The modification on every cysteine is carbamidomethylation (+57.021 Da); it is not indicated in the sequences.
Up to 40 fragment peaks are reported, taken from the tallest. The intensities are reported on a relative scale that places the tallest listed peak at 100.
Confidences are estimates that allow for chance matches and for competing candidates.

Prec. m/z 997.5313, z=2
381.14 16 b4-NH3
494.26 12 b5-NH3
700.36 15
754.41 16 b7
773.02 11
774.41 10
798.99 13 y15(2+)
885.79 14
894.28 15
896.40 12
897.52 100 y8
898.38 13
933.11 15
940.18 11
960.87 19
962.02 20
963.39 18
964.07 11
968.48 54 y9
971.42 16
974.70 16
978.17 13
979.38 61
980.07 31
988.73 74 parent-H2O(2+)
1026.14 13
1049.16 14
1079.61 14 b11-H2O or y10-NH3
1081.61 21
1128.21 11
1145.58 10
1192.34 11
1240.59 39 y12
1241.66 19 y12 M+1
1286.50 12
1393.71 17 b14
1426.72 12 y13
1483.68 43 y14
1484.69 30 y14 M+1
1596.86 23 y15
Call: QIGVIGWGSQAPAQAQNLR - 0.99
Elemental formula: C87H140N28O26 | Monoisotopic mass: 1993.0494 Da | Error: -0.7 ppm | Share of listed intensity explained: 54%

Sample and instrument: Sample from Ceratopteris richardii. Experimental condition: run type: fraction series; material: frond extract; extract: native extract, size exclusion chromatography. Digested with trypsin. Measurements were performed with Orbitrap Fusion as the instrument. Fragment masses are of low resolution, good to about 0.5 m/z.